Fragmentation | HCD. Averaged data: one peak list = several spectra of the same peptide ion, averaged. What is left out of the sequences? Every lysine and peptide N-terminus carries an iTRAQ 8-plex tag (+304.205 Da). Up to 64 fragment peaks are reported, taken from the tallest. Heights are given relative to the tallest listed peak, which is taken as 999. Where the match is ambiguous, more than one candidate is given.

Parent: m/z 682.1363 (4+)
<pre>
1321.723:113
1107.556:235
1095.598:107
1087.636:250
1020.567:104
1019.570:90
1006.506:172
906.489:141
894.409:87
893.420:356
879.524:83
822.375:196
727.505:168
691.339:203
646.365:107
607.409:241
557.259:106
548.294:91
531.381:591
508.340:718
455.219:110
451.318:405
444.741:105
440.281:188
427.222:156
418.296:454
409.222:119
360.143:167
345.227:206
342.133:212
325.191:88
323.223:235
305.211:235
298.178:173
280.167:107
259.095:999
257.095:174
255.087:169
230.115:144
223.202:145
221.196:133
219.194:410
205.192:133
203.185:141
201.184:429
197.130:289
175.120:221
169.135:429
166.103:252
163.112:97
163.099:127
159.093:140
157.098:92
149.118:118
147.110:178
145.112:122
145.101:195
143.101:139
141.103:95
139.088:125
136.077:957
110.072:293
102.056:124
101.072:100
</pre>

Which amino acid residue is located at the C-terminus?
Lysine, i.e. K.

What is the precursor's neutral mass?
M = (m/z − 1.00728) × 4 = 2724.516 Da.

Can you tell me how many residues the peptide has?
Length: 22 residues.

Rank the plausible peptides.
ILPVTSGDYAIPVTN(+0.98)GSGAVGK
Est. probability: 0.99

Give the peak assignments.
136.077 [Imm-Y], 508.340 [y2], 531.381 [b2], 418.296 [b1], 451.318 [y1], 1087.636 [b8], 607.409 [y3], 305.211 [tag ion], 298.178 [int. PVT], 727.505 [b4], 1321.723 [b10], 1095.598 [y9], 646.365 [y11++], 280.167 [int. PVT-H2O], 557.259 [int. PVTSGD], 548.294 [y9++], 879.524 [y7]

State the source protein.
Outer membrane protein assembly factor BamC (bamC, P0A903), residues 57 to 78.

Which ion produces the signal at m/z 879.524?
That peak, m/z 879.524, is y7: the last 7 residues (GSGAVGK), charge 1+.